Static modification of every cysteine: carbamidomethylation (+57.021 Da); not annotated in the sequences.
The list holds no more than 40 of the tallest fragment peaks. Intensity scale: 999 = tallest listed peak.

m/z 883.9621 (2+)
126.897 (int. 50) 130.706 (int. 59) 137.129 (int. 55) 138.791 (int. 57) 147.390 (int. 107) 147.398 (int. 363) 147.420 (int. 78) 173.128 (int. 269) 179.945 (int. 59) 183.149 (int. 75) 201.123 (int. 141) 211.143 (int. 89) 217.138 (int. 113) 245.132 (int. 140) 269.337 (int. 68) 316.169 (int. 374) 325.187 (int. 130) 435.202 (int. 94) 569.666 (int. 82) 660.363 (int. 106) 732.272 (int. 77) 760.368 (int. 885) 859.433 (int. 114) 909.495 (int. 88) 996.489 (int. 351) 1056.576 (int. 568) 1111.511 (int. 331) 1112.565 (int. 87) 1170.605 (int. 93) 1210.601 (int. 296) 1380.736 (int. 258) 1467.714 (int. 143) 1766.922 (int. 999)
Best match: TVVSGLVN(+0.98)HVPIDEMR (confidence 99%)
Molecular formula: C76H127N21O25S; Calculated monoisotopic mass: 1765.9033 Da; Matched intensity: 39%; Cleavages seen: 8 of 15; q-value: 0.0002; Observed mass: 1765.910 Da; Stretches of unproven order: T1-V2, S4-L6, P11-D13, E14-R16
Fragment ions: y3 (435.20), y6 (760.37), y7 (859.43), y8 (996.49), y9 (1111.51), y10 (1210.60), y13 (1467.71), b2 (201.12), a2 (173.13)

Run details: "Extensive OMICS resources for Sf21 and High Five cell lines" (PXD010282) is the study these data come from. The study covers Spodoptera frugiperda and Trichoplusia ni. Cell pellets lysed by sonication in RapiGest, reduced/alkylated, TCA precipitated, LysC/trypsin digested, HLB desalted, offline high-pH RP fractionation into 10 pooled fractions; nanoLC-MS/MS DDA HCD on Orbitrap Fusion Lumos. Conditions of this sample: strain: High Five; material: cells; extract: tryptic peptides, high pH reversed-phase prefractionated; method: MaxQuant Andromeda peak list, HCD FTMS. Cleavage enzyme: trypsin. Note that fragments of known charge are reported as if singly charged.